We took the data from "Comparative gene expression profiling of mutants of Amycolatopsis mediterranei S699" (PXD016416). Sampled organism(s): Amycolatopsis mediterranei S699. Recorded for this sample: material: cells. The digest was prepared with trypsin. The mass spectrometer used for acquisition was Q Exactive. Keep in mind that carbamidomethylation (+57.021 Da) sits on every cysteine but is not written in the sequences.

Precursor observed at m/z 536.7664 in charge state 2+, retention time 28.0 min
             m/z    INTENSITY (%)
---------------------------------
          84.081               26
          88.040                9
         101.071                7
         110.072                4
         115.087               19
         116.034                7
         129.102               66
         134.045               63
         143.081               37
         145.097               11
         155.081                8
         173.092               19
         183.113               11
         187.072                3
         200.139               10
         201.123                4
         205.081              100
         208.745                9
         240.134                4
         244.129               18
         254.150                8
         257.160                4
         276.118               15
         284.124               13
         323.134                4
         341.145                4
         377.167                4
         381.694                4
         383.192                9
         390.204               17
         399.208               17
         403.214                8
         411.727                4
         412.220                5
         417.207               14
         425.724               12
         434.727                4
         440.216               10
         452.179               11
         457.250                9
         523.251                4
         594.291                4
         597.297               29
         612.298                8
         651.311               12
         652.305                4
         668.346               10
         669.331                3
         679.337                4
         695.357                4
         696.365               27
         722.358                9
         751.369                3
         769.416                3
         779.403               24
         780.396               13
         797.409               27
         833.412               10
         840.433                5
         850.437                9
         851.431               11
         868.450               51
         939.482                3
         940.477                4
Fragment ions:
mz,ion
205.081,y2
134.045,y1
868.450,b9
143.081,int. AA
597.297,b6
797.409,b8
696.365,b7
84.081,Imm-K-NH3
779.403,b8-H2O
115.087,int. AA-CO
173.092,int. TA
244.129,int. TAA
390.204,b8-H2O²⁺
399.208,b8²⁺
276.118,y3
284.124,int. PGE
425.724,b9-H2O²⁺
145.097,int. TA-CO
851.431,b9-NH3
183.113,int. VT-H2O
88.040,Imm-D
383.192,int. PGEV
850.437,b9-H2O
155.081,int. GP
116.034,y1-H2O
101.071,Imm-Q
434.727,b9²⁺
201.123,int. VT
257.160,b2
240.134,b2-NH3
377.167,y4
341.145,int. GPGE
679.337,b7-NH3
769.416,a8
939.482,b10
187.072,y2-H2O
What it could be:
* KQGPGEVTAAD, 99%
PTMs: none
Molecular formula: C44H73N13O18
Calculated mass: 1071.5197 Da
Precursor error: -1.3 ppm
Intensity explained: 71%
Bond coverage: 6 of 10
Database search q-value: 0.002
Source protein: DNA-directed RNA polymerase subunit alpha (rpoA, A0A9R0NRB7)
Protein's organism: Amycolatopsis mediterranei
Measured neutral mass: 1071.518 Da
Residues whose order the peaks leave open: K1-Q2, G3-E6